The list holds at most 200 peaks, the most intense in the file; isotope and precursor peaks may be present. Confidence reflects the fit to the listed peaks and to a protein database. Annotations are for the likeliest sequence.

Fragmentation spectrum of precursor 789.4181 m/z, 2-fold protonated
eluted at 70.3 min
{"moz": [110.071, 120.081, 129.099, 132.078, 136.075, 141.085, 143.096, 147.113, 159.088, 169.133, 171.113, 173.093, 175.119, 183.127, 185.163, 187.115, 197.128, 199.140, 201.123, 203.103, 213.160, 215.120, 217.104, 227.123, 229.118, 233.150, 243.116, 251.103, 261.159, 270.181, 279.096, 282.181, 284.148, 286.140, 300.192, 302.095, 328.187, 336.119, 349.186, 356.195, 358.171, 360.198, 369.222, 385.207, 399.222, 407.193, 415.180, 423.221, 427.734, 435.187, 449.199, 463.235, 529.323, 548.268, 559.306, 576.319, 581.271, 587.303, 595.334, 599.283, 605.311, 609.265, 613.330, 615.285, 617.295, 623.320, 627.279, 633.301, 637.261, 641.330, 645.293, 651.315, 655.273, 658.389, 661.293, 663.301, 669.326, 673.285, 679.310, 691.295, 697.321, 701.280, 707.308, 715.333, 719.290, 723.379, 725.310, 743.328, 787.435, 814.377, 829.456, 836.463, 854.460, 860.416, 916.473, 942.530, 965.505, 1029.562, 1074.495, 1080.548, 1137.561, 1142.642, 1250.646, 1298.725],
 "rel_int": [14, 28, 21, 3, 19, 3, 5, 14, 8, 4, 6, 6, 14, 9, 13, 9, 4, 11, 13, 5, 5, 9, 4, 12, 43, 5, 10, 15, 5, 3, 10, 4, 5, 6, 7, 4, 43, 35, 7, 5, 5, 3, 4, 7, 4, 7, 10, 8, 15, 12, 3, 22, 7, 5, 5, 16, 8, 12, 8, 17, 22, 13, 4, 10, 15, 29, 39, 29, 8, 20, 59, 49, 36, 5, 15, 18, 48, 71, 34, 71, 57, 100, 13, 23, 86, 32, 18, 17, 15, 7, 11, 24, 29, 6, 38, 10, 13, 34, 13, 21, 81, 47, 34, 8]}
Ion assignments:
y1: 147.113
y3: 349.186
y4: 463.235
y5: 576.319
y6: 723.379
y7: 836.463
y8: 965.505
y9: 1080.548
y10: 1137.561
y11: 1250.646
b2: 229.118
b3: 328.187
b6: 613.330
a2: 201.123
a3: 300.192
internal-VLG: 270.181
internal-LGD: 286.140
internal-DVLG: 385.207
internal-LGDE: 415.180
imm(F): 120.081
Ranked matches:
1. LDVLGDEIFINAMK, probability 99%
Theoretical neutral mass: 1576.8171 Da
Error: +2.9 ppm
Order not shown by the fragments: L1-D2, A12-M13

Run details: Enzyme used for proteolysis: trypsin.